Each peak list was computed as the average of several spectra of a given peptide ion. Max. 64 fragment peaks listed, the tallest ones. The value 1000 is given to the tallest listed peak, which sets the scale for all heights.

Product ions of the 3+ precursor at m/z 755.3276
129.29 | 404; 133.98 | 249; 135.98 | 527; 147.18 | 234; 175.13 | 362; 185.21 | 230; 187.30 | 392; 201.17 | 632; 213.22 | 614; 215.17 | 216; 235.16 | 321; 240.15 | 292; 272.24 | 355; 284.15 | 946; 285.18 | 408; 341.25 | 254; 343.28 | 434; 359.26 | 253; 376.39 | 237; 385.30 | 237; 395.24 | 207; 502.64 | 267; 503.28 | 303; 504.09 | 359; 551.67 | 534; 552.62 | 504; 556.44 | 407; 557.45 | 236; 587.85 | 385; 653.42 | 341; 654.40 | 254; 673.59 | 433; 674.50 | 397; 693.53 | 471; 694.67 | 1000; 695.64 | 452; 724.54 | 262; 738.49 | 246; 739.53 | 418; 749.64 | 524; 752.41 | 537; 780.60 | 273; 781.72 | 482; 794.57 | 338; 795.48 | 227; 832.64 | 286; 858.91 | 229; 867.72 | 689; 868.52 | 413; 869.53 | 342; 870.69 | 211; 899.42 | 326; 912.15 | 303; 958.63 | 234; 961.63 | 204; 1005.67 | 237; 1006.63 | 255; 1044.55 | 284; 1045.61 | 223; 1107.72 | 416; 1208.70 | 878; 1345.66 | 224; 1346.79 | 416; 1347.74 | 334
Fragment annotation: 175.13 is y1, 272.24 is y2, 343.28 is y3, 958.63 is y8, 359.26 is b3, 653.42 is b5, 752.41 is b6, 899.42 is b7, 912.15 is b14 2+, 961.63 is b15 2+, 341.25 is b3-H2O, 129.29 is a1, 749.64 is precursor-H2O 3+, 135.98 is imm Y
First choice: RSDMYVFC[Carbamidomethyl]C[Carbamidomethyl]SYTHDVAPR - 0.99
Modifications: carbamidomethylation on C8 and carbamidomethylation on C9
Molecular formula: C96H142N28O30S3

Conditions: The sample derives from Zea mays. Acquired with HCD fragmentation. Low-resolution MS/MS; allow 0.5 m/z on fragment masses.